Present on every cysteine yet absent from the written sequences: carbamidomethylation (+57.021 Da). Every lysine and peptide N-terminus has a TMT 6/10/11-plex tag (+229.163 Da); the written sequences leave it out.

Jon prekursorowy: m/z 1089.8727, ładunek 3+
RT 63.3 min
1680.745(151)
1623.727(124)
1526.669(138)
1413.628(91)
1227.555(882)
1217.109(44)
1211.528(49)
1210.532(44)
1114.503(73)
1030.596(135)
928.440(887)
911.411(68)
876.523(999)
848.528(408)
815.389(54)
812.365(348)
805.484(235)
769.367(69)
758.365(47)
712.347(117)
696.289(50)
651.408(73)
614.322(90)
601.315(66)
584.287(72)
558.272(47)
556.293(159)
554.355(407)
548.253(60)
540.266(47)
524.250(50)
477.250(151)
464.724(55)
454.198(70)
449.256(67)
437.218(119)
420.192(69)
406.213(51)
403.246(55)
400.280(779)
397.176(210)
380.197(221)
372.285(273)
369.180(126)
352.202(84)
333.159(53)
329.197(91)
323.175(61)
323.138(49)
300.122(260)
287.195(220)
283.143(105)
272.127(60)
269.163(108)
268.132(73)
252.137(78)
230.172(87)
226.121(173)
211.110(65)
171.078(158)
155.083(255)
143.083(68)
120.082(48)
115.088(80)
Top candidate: GLPGPPGAPGPQGFQGPP[+15.9949]GEP[+15.9949]GEP[+15.9949]GGSGPMGPR
Confidence: 75%
Precursor neutral mass: 3266.596 Da
Peak annotations: 329.197 (y3), 758.365 (y8), 815.389 (y9), 928.440 (y10), 464.724 (y10++), 1114.503 (y12), 1227.555 (y13), 1413.628 (y15), 1526.669 (y16), 1623.727 (y17), 812.365 (y17++), 1680.745 (y18), 287.195 (b1), 400.280 (b2), 554.355 (b4), 651.408 (b5), 805.484 (b7), 876.523 (b8), 1030.596 (b10), 540.266 (y5-NH3), 911.411 (y10-NH3), 1210.532 (y13-NH3), 372.285 (a2), 848.528 (a8), 143.083 (internal P[+15.9949]G-CO), 155.083 (internal PG), 171.078 (internal P[+15.9949]G), 211.110 (internal PP[+15.9949]), 226.121 (internal PQ), 252.137 (internal PGP), 268.132 (internal GPP[+15.9949]), 283.143 (internal GPQ), 300.122 (internal P[+15.9949]GE), 323.175 (internal PPGA), 333.159 (internal QGF), 380.197 (internal PGPQ), 397.176 (internal PP[+15.9949]GE), 406.213 (internal PGPPG), 437.218 (internal PGPQG), 477.250 (internal PGPPGA), 558.272 (internal PQGFQ), 584.287 (internal PGPQGF), 120.082 (imm(F)), 230.172 (intact tag), 1211.528 (y13-NH3 13C)

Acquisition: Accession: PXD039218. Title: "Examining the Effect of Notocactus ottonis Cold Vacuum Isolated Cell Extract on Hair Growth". Conditions of this sample: organism: Mus musculus; material: skin; treatment: vehicle (propylene glycol, ethanol, water); time: 1 week; fraction: 4. Enzyme used for proteolysis: trypsin. Spectra from Q Exactive, fragmentation method HCD.